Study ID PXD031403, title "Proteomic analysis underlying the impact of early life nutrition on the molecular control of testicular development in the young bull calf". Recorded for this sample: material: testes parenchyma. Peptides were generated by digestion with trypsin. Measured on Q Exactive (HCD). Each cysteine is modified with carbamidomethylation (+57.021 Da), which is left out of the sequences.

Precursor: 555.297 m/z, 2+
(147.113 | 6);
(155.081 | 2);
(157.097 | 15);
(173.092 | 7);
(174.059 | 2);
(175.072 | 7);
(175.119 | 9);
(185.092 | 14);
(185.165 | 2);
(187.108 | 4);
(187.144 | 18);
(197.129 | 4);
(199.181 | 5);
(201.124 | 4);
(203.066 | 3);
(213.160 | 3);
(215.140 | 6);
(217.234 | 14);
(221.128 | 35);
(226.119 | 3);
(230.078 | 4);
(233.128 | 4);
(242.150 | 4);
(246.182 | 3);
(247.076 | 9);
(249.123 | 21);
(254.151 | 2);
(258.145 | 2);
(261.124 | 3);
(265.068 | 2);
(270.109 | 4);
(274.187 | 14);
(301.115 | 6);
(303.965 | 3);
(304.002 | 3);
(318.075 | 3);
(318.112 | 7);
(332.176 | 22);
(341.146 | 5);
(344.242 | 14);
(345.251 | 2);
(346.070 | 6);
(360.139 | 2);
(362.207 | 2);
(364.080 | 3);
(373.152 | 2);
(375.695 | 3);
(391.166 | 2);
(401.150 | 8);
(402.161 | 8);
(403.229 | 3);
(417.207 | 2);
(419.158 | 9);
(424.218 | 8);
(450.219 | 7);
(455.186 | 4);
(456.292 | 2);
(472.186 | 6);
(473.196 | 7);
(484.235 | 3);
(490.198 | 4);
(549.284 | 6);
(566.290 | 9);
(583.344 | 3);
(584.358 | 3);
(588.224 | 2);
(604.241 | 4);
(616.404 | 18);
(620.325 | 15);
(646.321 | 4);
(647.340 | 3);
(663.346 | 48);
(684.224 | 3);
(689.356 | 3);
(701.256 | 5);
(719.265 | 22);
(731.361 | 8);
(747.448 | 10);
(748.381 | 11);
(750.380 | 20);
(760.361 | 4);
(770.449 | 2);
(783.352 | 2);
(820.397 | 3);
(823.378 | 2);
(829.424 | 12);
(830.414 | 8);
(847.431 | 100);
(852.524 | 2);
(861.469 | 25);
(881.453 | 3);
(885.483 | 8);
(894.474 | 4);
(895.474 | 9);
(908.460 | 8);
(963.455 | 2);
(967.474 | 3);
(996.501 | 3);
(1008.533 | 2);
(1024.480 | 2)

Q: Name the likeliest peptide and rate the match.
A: TFLQAVSSEK (99%)

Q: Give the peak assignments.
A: y1 at 147.11 | a2 at 221.13 | b2 at 249.12 | y2-H2O at 258.15 | b3 at 362.21 | y4 at 450.22 | y5 at 549.28 | y6 at 620.33 | y7-NH3 at 731.36 | y7 at 748.38 | y8 at 861.47 | y9 at 1008.53